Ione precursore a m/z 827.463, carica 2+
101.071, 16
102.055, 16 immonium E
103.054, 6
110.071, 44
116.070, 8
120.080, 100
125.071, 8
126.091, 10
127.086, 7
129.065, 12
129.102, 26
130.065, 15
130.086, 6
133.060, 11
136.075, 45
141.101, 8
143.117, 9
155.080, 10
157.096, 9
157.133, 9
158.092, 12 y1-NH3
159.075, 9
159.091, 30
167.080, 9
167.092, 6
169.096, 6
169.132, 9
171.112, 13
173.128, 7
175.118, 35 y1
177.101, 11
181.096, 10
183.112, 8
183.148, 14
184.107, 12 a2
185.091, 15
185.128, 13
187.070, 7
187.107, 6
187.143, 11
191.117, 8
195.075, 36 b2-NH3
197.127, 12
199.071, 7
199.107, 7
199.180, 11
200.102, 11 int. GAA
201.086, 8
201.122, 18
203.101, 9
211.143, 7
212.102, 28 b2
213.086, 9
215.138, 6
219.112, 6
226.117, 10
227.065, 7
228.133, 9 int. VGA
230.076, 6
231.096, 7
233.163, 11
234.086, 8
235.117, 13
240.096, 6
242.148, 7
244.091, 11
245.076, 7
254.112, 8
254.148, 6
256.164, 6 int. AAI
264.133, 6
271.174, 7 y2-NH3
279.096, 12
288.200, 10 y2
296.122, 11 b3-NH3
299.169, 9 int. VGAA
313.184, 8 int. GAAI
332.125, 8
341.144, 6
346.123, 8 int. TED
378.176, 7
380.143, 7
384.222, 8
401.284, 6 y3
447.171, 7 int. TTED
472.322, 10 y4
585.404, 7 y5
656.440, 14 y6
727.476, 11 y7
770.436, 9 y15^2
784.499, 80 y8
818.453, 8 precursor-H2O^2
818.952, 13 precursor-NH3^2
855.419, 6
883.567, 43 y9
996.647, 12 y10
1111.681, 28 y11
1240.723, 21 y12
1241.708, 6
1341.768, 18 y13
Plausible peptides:
  NPTTEDLVGAAIALLR | confident, 99%
Modified residues: none
Formula: C72H124N20O24
Explained intensity: 38%
Bonds covered: 15 of 15
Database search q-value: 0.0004
Protein: procollagen-proline 4-dioxygenase (bma-dpy-18.2, A0A1P6BZ71)
Residues: 123-138
Organism: Brugia malayi
Residues the ladder does not order: none

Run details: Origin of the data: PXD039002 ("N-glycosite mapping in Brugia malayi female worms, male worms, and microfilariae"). Derived from Brugia malayi. Experimental condition: material: microfilariae; time: microfilariae; treatment: PNGase F deglycosylation in 18O water; extract: total tryptic peptides (no enrichment). Digestion of the proteins employed trypsin. Spectra from Q Exactive, fragmentation method HCD.